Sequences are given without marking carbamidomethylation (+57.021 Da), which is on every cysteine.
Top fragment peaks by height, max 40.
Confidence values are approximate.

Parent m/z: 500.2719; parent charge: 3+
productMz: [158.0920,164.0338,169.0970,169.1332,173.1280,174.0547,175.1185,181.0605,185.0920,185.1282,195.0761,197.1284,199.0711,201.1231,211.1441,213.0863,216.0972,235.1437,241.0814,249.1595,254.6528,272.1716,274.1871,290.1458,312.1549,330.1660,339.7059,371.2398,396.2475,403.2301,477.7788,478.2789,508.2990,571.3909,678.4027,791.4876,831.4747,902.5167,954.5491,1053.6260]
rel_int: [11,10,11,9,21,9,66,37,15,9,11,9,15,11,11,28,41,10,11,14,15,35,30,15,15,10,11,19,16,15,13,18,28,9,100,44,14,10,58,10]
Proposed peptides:
* SQETVYIGLHVPR (99%)
Modifications: none | Chemical formula: C67H107N19O20 | Calculated mass: 1497.7940 Da | Matched intensity: 66% | Bonds covered: 9 of 12 | Order not shown by the fragments: S1-Q2, E3-T4, G8-L9
Marked peaks: 175.1185 y1 | 272.1716 y2 | 371.2398 y3 | 508.2990 y4 | 254.6528 y4^2 | 678.4027 y6 | 339.7059 y6^2 | 791.4876 y7 | 396.2475 y7^2 | 954.5491 y8 | 477.7788 y8^2 | 1053.6260 y9 | 216.0972 b2 | 158.0920 y1-NH3 | 199.0711 b2-NH3 | 169.1332 int VP-CO | 173.1280 int TV-CO | 197.1284 int VP | 201.1231 int TV | 312.1549 int ETV-H2O | 330.1660 int ETV

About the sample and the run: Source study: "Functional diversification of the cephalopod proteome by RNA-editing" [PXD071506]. Organisms in this study: Homo sapiens and Doryteuthis pealeii. Proteolytic enzyme: trypsin. Precursors were fragmented using HCD; instrument: Orbitrap Exploris 480.